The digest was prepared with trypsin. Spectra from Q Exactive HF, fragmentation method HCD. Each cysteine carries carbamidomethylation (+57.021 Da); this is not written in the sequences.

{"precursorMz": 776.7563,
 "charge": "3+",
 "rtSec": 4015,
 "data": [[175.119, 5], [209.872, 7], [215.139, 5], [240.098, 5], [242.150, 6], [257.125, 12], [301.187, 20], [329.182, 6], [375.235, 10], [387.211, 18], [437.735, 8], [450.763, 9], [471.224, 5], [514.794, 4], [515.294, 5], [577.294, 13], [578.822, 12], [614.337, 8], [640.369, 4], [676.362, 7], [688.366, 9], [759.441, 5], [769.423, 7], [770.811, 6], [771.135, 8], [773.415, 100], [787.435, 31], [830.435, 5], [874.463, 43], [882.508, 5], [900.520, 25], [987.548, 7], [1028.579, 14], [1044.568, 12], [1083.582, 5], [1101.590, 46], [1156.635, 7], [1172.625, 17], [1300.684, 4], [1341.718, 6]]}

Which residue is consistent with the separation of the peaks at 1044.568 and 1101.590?
Measured gap 57.022 versus residue mass 57.021: a match to glycine (G).

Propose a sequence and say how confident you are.
FPTLTQVIQQAGGLTPVSDISR
Match confidence: confident

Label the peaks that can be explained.
y1: 175.119
y3: 375.235
y5: 577.294
y6: 676.362
y7: 773.415
y7++: 387.211
y8: 874.463
y8++: 437.735
y9: 987.548
y10: 1044.568
y11: 1101.590
y12: 1172.625
y13: 1300.684
b6: 688.366
b7: 787.435
b8: 900.520
b9: 1028.579
b10: 1156.635
b13: 1341.718
y11-H2O: 1083.582
b7-H2O: 769.423
b8-H2O: 882.508
a7: 759.441
internal-TL: 215.139
internal-IQ: 242.150
internal-QQ: 257.125
internal-TQV: 329.182
internal-PTLTQV: 640.369

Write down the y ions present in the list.
y1, y3, y5, y6, y7, y8, y9, y10, y11, y12 and y13.

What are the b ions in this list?
b6, b7, b8, b9, b10 and b13.

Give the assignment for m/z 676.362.
The ion y6 accounts for m/z 676.362: the last 6 residues (VSDISR), charge 1+.